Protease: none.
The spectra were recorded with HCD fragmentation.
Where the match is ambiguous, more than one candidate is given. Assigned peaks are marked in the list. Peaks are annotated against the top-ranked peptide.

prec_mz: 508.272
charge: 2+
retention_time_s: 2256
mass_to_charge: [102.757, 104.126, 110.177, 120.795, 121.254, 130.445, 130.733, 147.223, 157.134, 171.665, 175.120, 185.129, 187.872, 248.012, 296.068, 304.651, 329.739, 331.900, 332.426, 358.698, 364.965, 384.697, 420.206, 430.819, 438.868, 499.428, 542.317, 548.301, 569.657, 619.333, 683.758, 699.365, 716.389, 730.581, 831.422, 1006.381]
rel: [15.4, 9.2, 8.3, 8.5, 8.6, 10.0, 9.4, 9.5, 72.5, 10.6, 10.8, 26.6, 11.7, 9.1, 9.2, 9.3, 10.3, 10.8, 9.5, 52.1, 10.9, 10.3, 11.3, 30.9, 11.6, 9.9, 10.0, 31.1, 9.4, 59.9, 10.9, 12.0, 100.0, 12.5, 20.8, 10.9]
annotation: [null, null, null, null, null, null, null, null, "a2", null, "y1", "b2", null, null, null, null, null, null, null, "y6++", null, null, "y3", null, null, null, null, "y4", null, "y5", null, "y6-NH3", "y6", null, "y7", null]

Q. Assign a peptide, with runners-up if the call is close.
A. ALDPAKMNR
Confidence in the match: confident, 99%